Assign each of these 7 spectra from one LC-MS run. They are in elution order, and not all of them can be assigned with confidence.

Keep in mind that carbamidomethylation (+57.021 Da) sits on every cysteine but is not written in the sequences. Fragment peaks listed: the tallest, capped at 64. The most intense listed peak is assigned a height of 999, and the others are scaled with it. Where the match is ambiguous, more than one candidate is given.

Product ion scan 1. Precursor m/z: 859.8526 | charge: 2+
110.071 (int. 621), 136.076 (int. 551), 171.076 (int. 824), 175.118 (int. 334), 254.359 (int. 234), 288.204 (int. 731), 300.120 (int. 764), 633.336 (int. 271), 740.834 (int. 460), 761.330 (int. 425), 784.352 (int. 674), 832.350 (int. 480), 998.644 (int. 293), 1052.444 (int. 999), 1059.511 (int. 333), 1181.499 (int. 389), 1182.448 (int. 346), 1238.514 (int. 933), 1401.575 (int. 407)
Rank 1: STEYGEGYACDT(-18.01)DLR [40%]; else STEYGEGYACD(-18.01)TDLR [25%]; else STEYGEGYACDTD(-18.01)LR [25%]
The doubt is over which residue is modified.
Taxon: Homo sapiens
Annotated peaks, taking the likeliest candidate:
- 1052.444: y9
- 1238.514: y11
- 171.076: b2-H2O
- 300.120: b3-H2O
- 288.204: y2
- 136.076: immonium Y
- 832.350: y7
- 761.330: y6
- 1401.575: y12
- 1181.499: y10
- 175.118: y1

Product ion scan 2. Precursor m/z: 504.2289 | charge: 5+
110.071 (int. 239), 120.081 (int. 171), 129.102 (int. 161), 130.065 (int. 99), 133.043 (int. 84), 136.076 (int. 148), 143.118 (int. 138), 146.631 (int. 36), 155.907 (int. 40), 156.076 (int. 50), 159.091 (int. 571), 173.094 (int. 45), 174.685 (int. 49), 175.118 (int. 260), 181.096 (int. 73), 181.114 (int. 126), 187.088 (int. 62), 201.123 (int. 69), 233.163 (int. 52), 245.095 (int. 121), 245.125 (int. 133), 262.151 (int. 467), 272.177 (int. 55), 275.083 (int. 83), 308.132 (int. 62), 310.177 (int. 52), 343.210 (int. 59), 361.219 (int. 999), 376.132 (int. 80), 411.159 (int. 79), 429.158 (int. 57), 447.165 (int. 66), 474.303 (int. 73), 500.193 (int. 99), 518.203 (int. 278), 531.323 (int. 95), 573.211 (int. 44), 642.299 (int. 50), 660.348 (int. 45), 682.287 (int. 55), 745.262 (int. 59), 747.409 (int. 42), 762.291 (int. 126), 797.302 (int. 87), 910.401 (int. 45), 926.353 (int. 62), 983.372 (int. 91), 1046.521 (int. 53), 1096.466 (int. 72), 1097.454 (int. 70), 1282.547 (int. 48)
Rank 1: CNTAAPM(+15.99)WLN(+0.98)GTHPSSDEGIVSR [90%]
Taxon: Homo sapiens | Order not shown by the fragments: C1-N2, P6-M7, W8-H13, P14-E18
Annotated peaks:
- 361.219: y3
- 159.091: immonium W
- 262.151: y2
- 518.203: b5
- 175.118: y1
- 110.071: immonium H
- 245.125: y2-NH3
- 181.114: y3 2+
- 762.291: b7
- 245.095: internal PM(+15.99)
- 500.193: b5-H2O
- 531.323: y5
- 133.043: a1
- 275.083: b2
- 376.132: b3
- 474.303: y4
- 447.165: b4
- 343.210: y3-H2O
- 745.262: b7-NH3
- 429.158: b4-H2O
- 1046.521: y10
- 173.094: internal TA
- 573.211: internal PSSDEG

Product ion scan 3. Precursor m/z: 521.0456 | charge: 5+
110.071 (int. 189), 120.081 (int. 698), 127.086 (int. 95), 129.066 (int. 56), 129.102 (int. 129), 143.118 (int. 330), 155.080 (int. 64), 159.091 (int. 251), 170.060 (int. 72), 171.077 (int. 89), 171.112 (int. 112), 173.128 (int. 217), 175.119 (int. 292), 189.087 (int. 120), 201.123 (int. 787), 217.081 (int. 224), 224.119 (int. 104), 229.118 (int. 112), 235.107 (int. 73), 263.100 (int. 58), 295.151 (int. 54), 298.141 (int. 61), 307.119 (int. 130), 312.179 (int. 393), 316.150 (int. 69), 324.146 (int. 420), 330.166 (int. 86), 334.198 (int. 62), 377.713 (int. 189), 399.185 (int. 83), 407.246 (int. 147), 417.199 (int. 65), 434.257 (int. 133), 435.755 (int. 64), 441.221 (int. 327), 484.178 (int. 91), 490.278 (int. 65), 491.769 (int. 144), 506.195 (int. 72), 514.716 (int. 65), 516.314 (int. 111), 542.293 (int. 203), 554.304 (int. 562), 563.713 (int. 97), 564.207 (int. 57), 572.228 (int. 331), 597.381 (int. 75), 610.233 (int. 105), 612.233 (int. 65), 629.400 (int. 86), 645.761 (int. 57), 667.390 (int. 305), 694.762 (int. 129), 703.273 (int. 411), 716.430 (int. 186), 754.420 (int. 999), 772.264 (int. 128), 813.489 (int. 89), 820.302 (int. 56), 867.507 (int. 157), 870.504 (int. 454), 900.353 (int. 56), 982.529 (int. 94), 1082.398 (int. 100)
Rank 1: WHCQCKQDFN(+0.98)ITDISLLEHR [90%]
Taxon: Homo sapiens | Order not shown by the fragments: W1-H2
Annotated peaks:
- 754.420: y6
- 201.123: internal IS
- 120.081: immonium F
- 554.304: y4
- 324.146: b2
- 703.273: b10 2+
- 312.179: y2
- 572.228: b8 2+
- 441.221: y3
- 667.390: y5
- 175.119: y1
- 159.091: immonium W
- 217.081: internal TD
- 173.128: internal IS-CO
- 542.293: y9 2+
- 377.713: y6 2+
- 110.071: immonium H
- 867.507: y7
- 491.769: y8 2+
- 434.257: y7 2+
- 694.762: b10-NH3 2+
- 772.264: b5
- 189.087: internal TD-CO
- 229.118: internal N(+0.98)I
- 563.713: b8-NH3 2+
- 982.529: y8
- 484.178: b3
- 330.166: internal N(+0.98)IT
- 506.195: b7-NH3 2+
- 316.150: internal DIS
- 417.199: internal TDIS
- 612.233: b4
- 514.716: b7 2+
- 334.198: y5 2+
- 298.141: internal DIS-H2O
- 645.761: b9 2+
- 900.353: b6
- 295.151: y2-NH3

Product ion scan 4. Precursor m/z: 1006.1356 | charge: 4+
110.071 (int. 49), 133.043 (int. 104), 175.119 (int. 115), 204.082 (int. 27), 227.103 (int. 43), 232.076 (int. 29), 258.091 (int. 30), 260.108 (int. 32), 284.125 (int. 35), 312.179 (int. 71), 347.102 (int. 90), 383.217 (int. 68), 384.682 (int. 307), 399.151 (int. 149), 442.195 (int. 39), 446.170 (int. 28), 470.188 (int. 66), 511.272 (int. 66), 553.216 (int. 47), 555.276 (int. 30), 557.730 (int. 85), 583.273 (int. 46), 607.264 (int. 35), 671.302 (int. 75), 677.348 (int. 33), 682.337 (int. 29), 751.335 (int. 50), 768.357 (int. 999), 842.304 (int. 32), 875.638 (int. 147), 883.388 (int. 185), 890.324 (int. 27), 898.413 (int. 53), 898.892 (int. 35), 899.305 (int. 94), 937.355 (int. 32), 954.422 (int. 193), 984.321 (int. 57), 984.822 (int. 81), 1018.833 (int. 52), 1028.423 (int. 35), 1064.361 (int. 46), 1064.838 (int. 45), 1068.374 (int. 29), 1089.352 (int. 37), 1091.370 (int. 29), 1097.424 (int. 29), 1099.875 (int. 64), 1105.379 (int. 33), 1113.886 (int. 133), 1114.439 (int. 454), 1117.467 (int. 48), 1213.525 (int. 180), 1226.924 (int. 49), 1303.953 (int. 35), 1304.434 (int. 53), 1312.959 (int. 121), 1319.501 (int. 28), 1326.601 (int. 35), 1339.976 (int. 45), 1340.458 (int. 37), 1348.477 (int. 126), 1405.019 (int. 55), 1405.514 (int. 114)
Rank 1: GDGWHCECSPGSCGPGLDCVPEGDALVCADPCQAHR with a potassium ion in place of a proton (+37.956 Da) (unlocalised) [90%]
Taxon: Homo sapiens
Annotated peaks:
- 768.357: y6
- 1114.439: y9
- 384.682: y6 2+
- 954.422: y8
- 883.388: y7
- 1213.525: y10
- 399.151: internal PEGD
- 1113.886: b20 2+
- 1348.477: b25 2+
- 1312.959: b24 2+
- 175.119: y1
- 1405.514: b26 2+ iso1
- 133.043: immonium C(cam)
- 347.102: internal CAD
- 557.730: y9 2+
- 984.822: b18 2+ iso1
- 671.302: y5
- 312.179: y2
- 383.217: y3
- 470.188: internal PEGDA
- 511.272: y4
- 984.321: b18 2+
- 1405.019: b26 2+
- 898.413: y16 2+
- 751.335: y6-NH3
- 1226.924: b22 2+
- 110.071: immonium H
- 553.216: b5
- 583.273: internal PEGDAL
- 1064.361: b19 2+
- 227.103: internal PE
- 442.195: y7 2+
- 1089.352: b9
- 1303.953: b24-H2O 2+
- 284.125: internal PEG
- 607.264: y10 2+
- 1326.601: y11
- 260.108: internal CV
- 842.304: b7
- 258.091: internal PC
- 1097.424: y9-NH3
- 232.076: internal CA
- 446.170: internal VCAD
- 204.082: internal CA-CO

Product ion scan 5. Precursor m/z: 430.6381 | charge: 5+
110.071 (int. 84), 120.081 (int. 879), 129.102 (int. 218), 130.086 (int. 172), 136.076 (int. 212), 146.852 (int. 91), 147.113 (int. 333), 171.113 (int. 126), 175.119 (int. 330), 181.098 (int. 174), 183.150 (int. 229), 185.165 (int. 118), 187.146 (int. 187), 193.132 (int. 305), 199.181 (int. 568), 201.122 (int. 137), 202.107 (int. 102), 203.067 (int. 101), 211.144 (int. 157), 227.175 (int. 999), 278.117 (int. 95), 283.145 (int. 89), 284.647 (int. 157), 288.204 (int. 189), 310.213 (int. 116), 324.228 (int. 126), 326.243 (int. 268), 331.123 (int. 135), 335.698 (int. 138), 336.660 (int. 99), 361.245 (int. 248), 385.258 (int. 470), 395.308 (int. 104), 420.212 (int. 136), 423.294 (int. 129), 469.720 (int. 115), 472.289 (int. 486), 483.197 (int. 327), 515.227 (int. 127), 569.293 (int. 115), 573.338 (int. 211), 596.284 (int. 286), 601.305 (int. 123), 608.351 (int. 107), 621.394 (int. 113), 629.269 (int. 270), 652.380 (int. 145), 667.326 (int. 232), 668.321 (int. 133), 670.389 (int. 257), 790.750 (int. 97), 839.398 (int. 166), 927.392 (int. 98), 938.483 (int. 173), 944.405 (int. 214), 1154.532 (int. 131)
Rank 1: IIVPLNNREN(+0.98)ISDPTSPLR [40%]; else IIVPLNN(+0.98)RENISDPTSPLR [30%]; else IIVPLN(+0.98)NRENISDPTSPLR [20%]
Taxon: Homo sapiens
Annotated peaks, taking the likeliest candidate:
- 227.175: b2
- 199.181: a2
- 472.289: y4
- 385.258: y3
- 175.119: y1
- 193.132: y3 2+
- 326.243: b3
- 670.389: y6
- 573.338: y5
- 288.204: y2
- 652.380: y6-H2O
- 335.698: y6 2+
- 423.294: b4
- 310.213: internal IVP

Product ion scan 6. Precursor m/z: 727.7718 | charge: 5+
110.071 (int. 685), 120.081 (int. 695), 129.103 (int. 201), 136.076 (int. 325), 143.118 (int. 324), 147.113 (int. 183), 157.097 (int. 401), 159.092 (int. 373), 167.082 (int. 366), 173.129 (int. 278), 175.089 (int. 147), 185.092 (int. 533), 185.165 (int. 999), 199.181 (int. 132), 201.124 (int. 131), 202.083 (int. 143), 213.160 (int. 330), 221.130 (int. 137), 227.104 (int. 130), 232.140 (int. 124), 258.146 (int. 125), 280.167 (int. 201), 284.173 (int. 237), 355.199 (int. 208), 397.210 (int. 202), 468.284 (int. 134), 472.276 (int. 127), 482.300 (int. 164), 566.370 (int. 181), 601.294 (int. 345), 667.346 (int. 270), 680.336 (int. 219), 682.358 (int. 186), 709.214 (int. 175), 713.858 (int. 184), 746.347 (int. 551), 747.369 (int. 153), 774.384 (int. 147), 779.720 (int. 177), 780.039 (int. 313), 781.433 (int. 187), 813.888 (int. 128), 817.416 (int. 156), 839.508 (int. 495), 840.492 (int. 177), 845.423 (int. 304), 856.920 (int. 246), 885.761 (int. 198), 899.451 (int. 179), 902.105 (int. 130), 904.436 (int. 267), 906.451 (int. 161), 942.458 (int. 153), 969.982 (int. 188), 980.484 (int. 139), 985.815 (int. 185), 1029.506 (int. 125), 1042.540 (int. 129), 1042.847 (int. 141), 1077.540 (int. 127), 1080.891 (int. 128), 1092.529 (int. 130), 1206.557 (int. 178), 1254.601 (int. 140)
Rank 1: VLPSLGISNVFTSHADLSGISNHSN(+0.98)IQVSEM(+15.99)VHK [40%]; else VLPSLGISNVFTSHADLSGISN(+0.98)HSNIQVSEM(+15.99)VHK [35%]; else VLPSLGISNVFTSHADLSGISNHSNIQ(+0.98)VSEM(+15.99)VHK [10%]
The doubt is over which residue is modified.
Taxon: Homo sapiens
Annotated peaks, taking the likeliest candidate:
- 185.165: a2
- 120.081: immonium F
- 110.071: immonium H
- 746.347: y6
- 601.294: y10 2+
- 213.160: b2
- 845.423: y7
- 284.173: y2
- 355.199: internal PSLG
- 129.103: y1-H2O
- 885.761: y24 3+
- 682.358: y6-CH4SO
- 985.815: y27 3+
- 147.113: y1
- 942.458: y17 2+
- 1254.601: y23 2+
- 468.284: internal PSLGI
- 813.888: y14 2+
- 258.146: internal SLG

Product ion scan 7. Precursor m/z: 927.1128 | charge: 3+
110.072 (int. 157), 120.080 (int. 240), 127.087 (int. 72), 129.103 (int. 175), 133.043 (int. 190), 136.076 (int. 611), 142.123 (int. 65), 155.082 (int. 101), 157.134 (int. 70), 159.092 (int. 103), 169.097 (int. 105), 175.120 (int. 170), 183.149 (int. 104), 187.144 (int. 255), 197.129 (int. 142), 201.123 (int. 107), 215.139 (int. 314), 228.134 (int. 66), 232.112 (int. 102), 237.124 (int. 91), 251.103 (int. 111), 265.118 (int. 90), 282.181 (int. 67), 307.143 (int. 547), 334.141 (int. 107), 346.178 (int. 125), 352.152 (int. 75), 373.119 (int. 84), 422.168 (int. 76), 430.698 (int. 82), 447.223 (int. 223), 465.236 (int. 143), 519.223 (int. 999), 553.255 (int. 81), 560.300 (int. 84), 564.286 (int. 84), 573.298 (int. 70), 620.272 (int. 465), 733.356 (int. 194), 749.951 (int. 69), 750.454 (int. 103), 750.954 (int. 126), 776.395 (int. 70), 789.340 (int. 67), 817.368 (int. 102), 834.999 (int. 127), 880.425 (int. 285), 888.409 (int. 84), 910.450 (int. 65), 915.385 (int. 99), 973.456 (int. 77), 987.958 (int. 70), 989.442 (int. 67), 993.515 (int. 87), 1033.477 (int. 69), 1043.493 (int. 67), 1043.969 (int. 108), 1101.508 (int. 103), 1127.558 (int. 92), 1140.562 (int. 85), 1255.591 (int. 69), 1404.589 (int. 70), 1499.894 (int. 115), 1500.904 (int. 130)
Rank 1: ITYSIVQTNCSKEN(+0.98)FLFLTPDCK [85%]; else ITYSIVQTN(+0.98)CSKENFLFLTPDCK [15%]
The doubt is over which residue is modified.
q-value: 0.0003 | Taxon: Homo sapiens | Order not shown by the fragments: I1-T2, Y3-S4, V6-Q7, T8-E13, C22-K23
Annotated peaks, taking the likeliest candidate:
- 519.223: y4
- 136.076: immonium Y
- 307.143: y2
- 620.272: y5
- 215.139: b2
- 880.425: y7
- 187.144: a2
- 120.080: immonium F
- 447.223: b4-H2O
- 733.356: y6
- 133.043: immonium C(cam)
- 129.103: y1-H2O
- 465.236: b4
- 197.129: b2-H2O
- 251.103: internal YS
- 201.123: internal SI
- 334.141: internal TYS-H2O
- 1101.508: y18 2+
- 237.124: internal TY-CO
- 265.118: internal TY
- 993.515: y8
- 1140.562: y9
- 373.119: internal PDC
- 560.300: b5-H2O
- 422.168: y3
- 352.152: internal TYS
- 987.958: y16 2+
- 1255.591: y10
- 228.134: internal VQ

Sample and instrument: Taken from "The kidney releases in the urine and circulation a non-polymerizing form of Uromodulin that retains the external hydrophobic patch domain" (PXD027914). The sample was sourced from Homo sapiens. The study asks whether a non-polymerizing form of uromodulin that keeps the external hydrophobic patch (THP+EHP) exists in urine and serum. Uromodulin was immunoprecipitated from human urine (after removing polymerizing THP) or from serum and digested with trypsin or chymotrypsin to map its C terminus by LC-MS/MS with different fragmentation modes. Recorded for this sample: material: urine; method: Orbitrap Exploris 480, FAIMS 3 compensation voltages, 180 min gradient. The enzyme used for digestion was trypsin. The spectra were recorded with HCD fragmentation.